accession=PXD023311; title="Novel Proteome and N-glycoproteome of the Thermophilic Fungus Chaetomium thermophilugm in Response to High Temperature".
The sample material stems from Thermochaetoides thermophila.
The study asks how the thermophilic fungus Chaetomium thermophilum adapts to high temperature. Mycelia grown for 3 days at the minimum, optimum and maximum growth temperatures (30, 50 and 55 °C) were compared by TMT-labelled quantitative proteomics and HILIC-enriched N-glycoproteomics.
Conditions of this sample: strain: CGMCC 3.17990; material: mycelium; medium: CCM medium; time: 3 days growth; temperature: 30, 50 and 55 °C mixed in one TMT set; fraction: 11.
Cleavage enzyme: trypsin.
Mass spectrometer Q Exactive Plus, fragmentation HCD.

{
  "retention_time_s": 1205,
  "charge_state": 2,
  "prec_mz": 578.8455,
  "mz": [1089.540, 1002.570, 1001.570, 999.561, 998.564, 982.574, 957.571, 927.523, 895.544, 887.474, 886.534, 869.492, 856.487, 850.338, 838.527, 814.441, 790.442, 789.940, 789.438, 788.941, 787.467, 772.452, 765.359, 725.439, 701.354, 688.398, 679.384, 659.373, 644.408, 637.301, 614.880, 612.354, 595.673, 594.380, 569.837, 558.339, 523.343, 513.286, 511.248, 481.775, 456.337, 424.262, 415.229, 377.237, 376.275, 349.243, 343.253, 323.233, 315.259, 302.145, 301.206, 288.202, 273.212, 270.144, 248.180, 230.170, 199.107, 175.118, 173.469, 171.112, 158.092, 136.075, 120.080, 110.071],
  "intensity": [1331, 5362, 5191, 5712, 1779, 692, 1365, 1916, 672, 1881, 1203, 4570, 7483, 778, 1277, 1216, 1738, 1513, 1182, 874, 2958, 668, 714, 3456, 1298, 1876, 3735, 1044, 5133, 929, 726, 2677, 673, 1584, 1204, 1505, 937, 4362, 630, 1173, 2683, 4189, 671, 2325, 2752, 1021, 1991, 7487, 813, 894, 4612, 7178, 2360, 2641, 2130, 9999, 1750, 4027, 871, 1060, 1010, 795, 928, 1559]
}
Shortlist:
* (+229.16)-APDVLLGSR | 99%
Modified residues: a TMT 6/10/11-plex tag on the N-terminus; Formula: C48[13C]4H90N13[15N]O15; Calculated mass: 1155.6815 Da; Mass error: -4.3 ppm; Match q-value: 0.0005; From protein: Negative regulator of the PHO system (CTHT_0026030, G0S6A2); Location: 176-184; Neutral mass: 1155.676 Da
Assigned peaks: {"175.12": "y1", "644.41": "y6", "856.49": "y8", "301.21": "b1", "513.29": "b3", "612.35": "b4", "725.44": "b5", "838.53": "b6", "895.54": "b7", "982.57": "b8", "158.09": "y1-NH3", "302.15": "y3-NH3", "415.23": "y4-NH3", "273.21": "a1", "569.84": "parent-H2O^2", "230.17": "whole tag"}